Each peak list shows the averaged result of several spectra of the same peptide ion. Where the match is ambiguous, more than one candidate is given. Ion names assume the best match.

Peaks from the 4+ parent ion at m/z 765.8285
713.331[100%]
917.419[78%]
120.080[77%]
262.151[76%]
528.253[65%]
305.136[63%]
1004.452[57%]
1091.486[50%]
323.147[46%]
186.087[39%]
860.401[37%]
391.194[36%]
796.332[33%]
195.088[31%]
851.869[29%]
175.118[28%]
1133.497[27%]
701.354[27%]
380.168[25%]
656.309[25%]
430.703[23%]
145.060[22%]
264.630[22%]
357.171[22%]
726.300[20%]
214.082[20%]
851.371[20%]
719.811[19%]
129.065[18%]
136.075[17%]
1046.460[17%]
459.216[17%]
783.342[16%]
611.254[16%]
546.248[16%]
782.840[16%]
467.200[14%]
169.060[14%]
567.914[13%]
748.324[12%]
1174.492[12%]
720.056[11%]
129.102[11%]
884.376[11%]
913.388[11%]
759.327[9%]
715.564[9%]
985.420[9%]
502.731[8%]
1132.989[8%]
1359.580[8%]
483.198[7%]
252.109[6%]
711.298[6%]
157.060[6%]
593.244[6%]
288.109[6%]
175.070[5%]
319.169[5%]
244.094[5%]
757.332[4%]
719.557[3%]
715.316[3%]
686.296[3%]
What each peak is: [(713.331, "y6"), (917.419, "y8"), (120.080, "imm. F"), (262.151, "y2"), (528.253, "y4"), (305.136, "b3-18"), (1004.452, "y9"), (1091.486, "y10"), (323.147, "b3"), (186.087, "b2"), (860.401, "y7"), (391.194, "y3"), (796.332, "b9"), (195.088, "internal HG"), (851.869, "y17(2+) isotope"), (175.118, "y1"), (380.168, "b4"), (656.309, "y5"), (430.703, "y7(2+)"), (145.060, "internal GS"), (264.630, "y4(2+)"), (357.171, "y6(2+)"), (851.371, "y17(2+)"), (459.216, "y8(2+)"), (783.342, "y16(2+) isotope"), (611.254, "b7"), (546.248, "y10(2+)"), (782.840, "y16(2+)"), (467.200, "b5"), (169.060, "b2-17"), (567.914, "y17(3+)"), (1174.492, "b13"), (913.388, "y29(3+)"), (985.420, "b22(2+)"), (502.731, "y9(2+)"), (1132.989, "y23(2+)"), (1359.580, "b15"), (157.060, "internal SS-18"), (593.244, "b7-18"), (175.070, "internal SS"), (719.557, "y30(4+)"), (686.296, "b23(3+)")]
ID: GQHGSGSGQSSGFGQHGSGSGQSSGFGQHESR
Conf.: very high, 99%
Mods: none
Explained intensity: 82%
Bond coverage: 19 of 31
From protein: Filaggrin-2 (FLG2, Q5D862)

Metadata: Species sampled: Homo sapiens. Ions fragmented via HCD.